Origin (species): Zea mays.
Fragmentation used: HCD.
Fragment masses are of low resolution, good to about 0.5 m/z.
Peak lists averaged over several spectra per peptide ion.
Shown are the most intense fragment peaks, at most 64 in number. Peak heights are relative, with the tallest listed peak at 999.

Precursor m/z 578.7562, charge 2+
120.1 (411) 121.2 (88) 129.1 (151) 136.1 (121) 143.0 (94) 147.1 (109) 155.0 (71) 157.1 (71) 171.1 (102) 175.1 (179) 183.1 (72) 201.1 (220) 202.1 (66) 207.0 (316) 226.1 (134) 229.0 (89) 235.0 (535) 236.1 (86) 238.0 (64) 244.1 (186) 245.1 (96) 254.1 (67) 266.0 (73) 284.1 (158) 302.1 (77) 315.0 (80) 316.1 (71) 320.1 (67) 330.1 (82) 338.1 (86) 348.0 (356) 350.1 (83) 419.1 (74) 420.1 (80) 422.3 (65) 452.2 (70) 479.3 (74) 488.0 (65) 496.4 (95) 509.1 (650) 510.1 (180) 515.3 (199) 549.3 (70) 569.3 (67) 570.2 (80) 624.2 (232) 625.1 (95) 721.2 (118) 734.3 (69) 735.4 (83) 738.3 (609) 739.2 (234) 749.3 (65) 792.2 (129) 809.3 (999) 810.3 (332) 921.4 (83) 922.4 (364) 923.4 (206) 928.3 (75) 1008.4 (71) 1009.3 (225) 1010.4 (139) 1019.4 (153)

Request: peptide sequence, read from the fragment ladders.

Precursor at m/z 578.7562 and 2+, hence neutral mass 1155.498 Da.

Here is the y series, read from the C-terminus and starting from water plus a proton (19.018):
y1 175.1: +156.1 = R
y2 338.1: +163.0 = Y
y3 452.2: +114.1 = N
y4 509.1: +56.9 = G
y5 624.2: +115.1 = D
y6 738.3: +114.1 = N
y7 809.3: +71.0 = A
y8 922.4: +113.1 = L/I
y9 1009.3: +86.9 = S
From the last y ion to the intact peptide (MH+): 147.2 = maybe F, or M(+15.99)

b series, read from the N-terminus, starting from a proton (1.007):
b 235.0: +234.0 = a gap (residues unknown)
b 348.0: +113.0 = L/I
b 419.1: +71.1 = A

From these steps alone: {147.2}SLANDGNYR. L stands for leucine or isoleucine, which have the same mass.

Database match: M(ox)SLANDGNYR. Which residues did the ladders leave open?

The gap of 147.2 is M(ox), calculated 147.035.
Peptide mass: 1155.498 Da (calculated).

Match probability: 99%
Fragment annotation: y1 175.1, y2 338.1, y3 452.2, y4 509.1, y5 624.2, y6 738.3, y7 809.3, y8 922.4, y9 1009.3, b2 235.0, b3 348.0, b4 419.1, y1-H2O 157.1, y6-NH3 721.2, y7-NH3 792.2, b3-H2O 330.1, a1 120.1, a2 207.0, Imm-Y 136.1, y4 M+1 510.1, y5 M+1 625.1, y6 M+1 739.2, y7 M+1 810.3, y8 M+1 923.4, y9 M+1 1010.4